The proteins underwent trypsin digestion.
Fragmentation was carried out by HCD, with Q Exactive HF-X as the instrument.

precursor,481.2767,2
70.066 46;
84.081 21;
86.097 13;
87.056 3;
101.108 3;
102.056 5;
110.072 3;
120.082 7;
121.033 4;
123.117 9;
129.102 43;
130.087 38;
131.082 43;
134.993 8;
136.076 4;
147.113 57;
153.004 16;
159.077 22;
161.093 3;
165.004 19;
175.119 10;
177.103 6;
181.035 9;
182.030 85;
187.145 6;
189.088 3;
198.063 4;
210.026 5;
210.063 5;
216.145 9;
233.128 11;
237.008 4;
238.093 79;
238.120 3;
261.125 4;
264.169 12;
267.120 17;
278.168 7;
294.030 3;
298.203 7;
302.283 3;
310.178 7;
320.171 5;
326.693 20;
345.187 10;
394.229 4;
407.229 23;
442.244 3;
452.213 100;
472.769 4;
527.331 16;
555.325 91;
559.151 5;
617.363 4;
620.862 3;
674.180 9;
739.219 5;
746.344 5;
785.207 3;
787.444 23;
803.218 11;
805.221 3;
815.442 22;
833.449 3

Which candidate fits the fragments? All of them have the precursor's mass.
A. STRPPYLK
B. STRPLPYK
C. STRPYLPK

Option B. Ion types: b and y; matched: 6 for A, 11 for B and 6 for C.

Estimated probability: 99%
Peaks accounted for: 70.066 [immonium P], 84.081 [immonium K-NH3], 86.097 [immonium L/I], 101.108 [immonium K], 129.102 [y1-H2O], 130.087 [y1-NH3], 136.076 [immonium Y], 147.113 [y1], 161.093 [a2], 189.088 [b2], 278.168 [b5 2+], 310.178 [y2], 326.693 [b6 2+], 345.187 [b3], 407.229 [y3], 442.244 [b4], 472.769 [prec-NH3 2+], 527.331 [a5], 555.325 [b5], 617.363 [y5], 787.444 [a7], 815.442 [b7]